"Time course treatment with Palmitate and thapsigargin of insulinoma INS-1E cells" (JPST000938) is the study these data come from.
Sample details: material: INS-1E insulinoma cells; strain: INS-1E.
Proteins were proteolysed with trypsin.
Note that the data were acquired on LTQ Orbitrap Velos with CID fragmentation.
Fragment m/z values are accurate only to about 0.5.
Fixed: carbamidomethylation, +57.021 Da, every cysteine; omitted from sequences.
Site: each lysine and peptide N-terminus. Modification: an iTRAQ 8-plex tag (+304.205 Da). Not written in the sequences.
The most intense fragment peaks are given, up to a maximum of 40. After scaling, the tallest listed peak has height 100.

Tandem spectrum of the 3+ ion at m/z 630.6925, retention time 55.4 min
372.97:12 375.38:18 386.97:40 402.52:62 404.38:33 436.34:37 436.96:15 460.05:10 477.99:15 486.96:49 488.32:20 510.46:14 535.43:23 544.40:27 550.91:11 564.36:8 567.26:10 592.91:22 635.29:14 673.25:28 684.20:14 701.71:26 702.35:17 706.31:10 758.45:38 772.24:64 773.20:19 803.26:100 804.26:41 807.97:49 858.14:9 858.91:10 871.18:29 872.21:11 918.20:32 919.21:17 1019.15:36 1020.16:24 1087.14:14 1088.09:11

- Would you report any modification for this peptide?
  No, none to report.

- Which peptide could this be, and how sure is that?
  VGPDVVTDPAFLVTR - 99%

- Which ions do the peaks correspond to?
  y4+ (488.32) | y5+ (635.29) | y6+ (706.31) | y7+ (803.26) | y7++ (402.52) | y8+ (918.20) | y8++ (460.05) | y9+ (1019.15) | y9++ (510.46) | b4+ (673.25) | b5+ (772.24) | b6+ (871.18) | b7++ (486.96) | b8++ (544.40) | b9++ (592.91) | b11++ (701.71) | b12++ (758.45) | b13++ (807.97) | b5+ isotope (773.20) | y7+ isotope (804.26) | b6+ isotope (872.21) | y8+ isotope (919.21) | y9+ isotope (1020.16)

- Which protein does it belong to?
  U3 small nucleolar ribonucleoprotein protein IMP3 (Imp3, B2RZ12, Rattus norvegicus), residues 138 to 152.

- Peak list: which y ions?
  y4, y5, y6, y7, y8 and y9.